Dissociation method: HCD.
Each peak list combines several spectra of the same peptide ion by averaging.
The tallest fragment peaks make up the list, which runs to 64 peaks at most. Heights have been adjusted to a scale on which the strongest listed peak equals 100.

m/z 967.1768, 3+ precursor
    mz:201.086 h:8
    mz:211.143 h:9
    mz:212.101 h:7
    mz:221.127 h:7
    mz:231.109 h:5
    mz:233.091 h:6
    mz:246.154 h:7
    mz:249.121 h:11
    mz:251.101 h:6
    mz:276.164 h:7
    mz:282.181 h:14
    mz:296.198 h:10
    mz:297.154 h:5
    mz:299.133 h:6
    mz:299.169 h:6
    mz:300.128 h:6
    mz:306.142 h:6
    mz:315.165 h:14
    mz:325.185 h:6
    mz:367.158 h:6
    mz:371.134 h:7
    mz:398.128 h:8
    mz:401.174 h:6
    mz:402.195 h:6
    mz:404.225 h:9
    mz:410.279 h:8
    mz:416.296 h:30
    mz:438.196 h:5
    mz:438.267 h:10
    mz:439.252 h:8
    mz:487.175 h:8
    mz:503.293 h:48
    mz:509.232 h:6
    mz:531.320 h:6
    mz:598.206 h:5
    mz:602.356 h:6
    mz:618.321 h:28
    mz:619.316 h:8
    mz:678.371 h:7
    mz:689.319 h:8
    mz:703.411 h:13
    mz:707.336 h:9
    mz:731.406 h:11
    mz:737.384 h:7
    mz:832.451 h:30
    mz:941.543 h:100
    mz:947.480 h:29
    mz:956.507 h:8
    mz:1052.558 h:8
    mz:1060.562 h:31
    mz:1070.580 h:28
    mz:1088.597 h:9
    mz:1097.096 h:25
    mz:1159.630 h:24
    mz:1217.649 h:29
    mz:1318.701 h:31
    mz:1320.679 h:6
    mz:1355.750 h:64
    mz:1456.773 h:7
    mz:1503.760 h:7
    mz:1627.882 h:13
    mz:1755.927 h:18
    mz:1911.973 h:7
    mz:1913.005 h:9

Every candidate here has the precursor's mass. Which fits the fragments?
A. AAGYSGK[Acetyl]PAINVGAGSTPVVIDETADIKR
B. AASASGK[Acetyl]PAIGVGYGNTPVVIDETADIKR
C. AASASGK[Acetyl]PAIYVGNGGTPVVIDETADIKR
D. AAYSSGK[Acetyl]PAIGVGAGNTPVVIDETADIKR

Answer: D (AAYSSGK[Acetyl]PAIGVGAGNTPVVIDETADIKR). Matched b and y fragment ions: 11 for A, 13 for B, 11 for C and 18 for D.

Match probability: 98%
Annotation:
1355.75 → y12
1060.56 → y9
832.45 → y7
416.30 → y3
947.48 → y8
1097.10 → y22^2
1159.63 → y10
1755.93 → y17
315.17 → int(SGK[Acetyl])
282.18 → int(PAI)
703.41 → y6
1627.88 → y15
296.20 → int(PVV)
438.27 → int(PAIGV)
1913.01 → y19 M+1
1088.60 → y22-17^2
707.34 → b7
956.51 → y19^2
689.32 → b7-18
678.37 → y12^2
1456.77 → y13
1911.97 → y19
402.20 → int(SSGK[Acetyl])
306.14 → b3
325.19 → int(GK[Acetyl]P)
602.36 → y5
531.32 → y4
300.13 → int(GAGN)
297.15 → int(SGK[Acetyl]-18)